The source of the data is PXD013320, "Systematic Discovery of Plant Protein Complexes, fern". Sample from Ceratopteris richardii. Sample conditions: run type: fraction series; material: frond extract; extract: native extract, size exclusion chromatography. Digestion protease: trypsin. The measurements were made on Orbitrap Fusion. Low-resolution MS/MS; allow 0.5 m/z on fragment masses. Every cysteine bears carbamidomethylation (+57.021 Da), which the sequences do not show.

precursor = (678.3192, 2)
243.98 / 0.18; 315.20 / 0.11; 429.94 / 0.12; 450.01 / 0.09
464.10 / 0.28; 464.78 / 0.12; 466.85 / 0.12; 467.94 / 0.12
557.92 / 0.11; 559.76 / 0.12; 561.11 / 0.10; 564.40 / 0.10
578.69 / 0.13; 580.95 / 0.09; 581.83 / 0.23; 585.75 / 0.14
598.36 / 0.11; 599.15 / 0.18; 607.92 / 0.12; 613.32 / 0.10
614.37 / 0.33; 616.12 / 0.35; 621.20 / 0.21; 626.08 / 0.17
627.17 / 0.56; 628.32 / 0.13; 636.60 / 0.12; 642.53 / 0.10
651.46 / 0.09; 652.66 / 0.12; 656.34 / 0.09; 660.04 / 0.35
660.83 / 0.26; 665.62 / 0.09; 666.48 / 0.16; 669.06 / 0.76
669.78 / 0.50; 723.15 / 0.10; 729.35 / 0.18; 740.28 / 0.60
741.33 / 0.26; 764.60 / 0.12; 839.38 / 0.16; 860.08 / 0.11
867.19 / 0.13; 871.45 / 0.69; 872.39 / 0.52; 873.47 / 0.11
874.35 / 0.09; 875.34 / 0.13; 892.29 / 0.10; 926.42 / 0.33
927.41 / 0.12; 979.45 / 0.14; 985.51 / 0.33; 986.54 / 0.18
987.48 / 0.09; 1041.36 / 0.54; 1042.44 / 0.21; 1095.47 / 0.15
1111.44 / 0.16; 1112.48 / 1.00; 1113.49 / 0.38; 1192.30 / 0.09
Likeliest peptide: NEADSVIYSTEK (0.99)
Calculated monoisotopic mass: 1354.6252 Da | Explained intensity: 49%
Annotated peaks: 243.98 b2; 429.94 b4; 464.10 y4; 599.15 b6-NH3; 616.12 b6; 621.20 y11++; 627.17 y5; 628.32 y5 isotope; 669.06 prec-H2O++; 729.35 b7; 740.28 y6; 741.33 y6 isotope; 839.38 y7; 875.34 b8-NH3; 892.29 b8; 926.42 y8; 927.41 y8 isotope; 979.45 b9; 1041.36 y9; 1042.44 y9 isotope; 1112.48 y10; 1113.49 y10 isotope